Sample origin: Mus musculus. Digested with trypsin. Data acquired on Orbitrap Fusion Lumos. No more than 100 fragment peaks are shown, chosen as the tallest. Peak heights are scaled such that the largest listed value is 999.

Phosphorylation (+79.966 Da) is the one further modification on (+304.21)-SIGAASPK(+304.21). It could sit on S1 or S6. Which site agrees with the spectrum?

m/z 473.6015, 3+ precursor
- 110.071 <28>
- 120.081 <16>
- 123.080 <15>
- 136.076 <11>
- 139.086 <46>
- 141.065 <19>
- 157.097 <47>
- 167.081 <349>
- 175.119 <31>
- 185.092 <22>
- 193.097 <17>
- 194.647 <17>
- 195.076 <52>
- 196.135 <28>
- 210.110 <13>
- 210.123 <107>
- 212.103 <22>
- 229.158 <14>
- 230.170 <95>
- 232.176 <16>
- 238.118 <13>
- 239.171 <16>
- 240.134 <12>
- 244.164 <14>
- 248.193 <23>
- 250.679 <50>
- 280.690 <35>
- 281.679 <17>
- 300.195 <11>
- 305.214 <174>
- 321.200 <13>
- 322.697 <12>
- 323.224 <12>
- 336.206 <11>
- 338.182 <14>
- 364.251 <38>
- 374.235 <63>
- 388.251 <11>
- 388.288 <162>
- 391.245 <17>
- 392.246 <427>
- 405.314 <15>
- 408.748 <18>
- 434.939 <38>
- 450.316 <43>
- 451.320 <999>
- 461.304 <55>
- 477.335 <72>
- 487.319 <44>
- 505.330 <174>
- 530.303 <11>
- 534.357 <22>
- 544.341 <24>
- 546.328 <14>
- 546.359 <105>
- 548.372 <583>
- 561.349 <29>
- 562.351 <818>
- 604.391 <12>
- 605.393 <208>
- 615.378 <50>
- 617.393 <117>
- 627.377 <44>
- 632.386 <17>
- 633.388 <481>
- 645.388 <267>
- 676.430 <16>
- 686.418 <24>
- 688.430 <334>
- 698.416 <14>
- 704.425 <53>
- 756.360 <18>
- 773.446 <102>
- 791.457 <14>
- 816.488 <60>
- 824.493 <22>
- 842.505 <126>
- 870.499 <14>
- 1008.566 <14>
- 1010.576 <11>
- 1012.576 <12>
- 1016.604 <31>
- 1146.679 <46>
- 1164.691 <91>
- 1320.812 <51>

It is on S6, making the peptide (+304.21)-SIGAAS(+79.97)PK(+304.21). The signal assigned to b1 at 392.246, b3 at 562.351 and b4 at 633.388 is compatible with S6 and not with S1.

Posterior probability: 99%
Peak annotations: 305.21 -> whole tag | 364.25 -> a1 | 392.25 -> b1 | 408.75 -> y6-H3PO4²⁺ | 451.32 -> y1 | 477.34 -> a2 | 487.32 -> b2-H2O | 505.33 -> b2 | 534.36 -> a3 | 544.34 -> b3-H2O | 548.37 -> y2 | 562.35 -> b3 | 605.39 -> a4 | 615.38 -> b4-H2O | 617.39 -> y3-H3PO4 | 633.39 -> b4 | 676.43 -> a5 | 686.42 -> b5-H2O | 688.43 -> y4-H3PO4 | 704.43 -> b5 | 773.45 -> b6-H3PO4 | 816.49 -> y6-H3PO4 | 870.50 -> b7-H3PO4